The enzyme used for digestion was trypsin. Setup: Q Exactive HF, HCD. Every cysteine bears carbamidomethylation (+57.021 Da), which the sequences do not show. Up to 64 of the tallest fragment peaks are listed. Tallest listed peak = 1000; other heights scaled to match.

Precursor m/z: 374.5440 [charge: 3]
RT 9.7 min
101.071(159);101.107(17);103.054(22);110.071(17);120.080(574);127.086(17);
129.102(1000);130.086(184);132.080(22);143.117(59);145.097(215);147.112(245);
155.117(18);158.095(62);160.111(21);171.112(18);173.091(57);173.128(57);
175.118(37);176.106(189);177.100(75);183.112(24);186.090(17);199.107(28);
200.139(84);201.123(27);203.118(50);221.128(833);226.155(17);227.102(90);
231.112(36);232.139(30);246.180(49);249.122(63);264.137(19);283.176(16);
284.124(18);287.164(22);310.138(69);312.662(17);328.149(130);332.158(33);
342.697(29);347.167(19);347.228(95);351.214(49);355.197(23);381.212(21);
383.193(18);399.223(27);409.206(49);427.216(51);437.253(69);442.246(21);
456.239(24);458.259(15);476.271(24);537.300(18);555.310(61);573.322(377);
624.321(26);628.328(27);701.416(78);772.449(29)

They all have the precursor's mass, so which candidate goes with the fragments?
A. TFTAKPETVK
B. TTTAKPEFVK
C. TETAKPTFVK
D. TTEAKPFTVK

TFTAKPETVK, listed as A. Matches (b and y ions) = 11 for A, 2 for B, 3 for C and 4 for D.

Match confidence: secure
Assignments: 147.112 [y1]; 246.180 [y2]; 347.228 [y3]; 476.271 [y4]; 573.322 [y5]; 287.164 [y5++]; 701.416 [y6]; 351.214 [y6++]; 772.449 [y7]; 437.253 [y8++]; 249.122 [b2]; 129.102 [y1-H2O]; 130.086 [y1-NH3]; 458.259 [y4-H2O]; 555.310 [y5-H2O]; 342.697 [y6-NH3++]; 231.112 [b2-H2O]; 332.158 [b3-H2O]; 221.128 [a2]; 145.097 [int. TA-CO]; 173.091 [int. TA]; 173.128 [int. TV-CO]; 183.112 [int. TV-H2O]; 199.107 [int. PE-CO]; 200.139 [int. AK]; 201.123 [int. TV]; 226.155 [int. KP]; 227.102 [int. PE]; 310.138 [int. PET-H2O]; 328.149 [int. PET]; 355.197 [int. KPE]; 427.216 [int. PETV]; 101.107 [K immonium]; 120.080 [F immonium]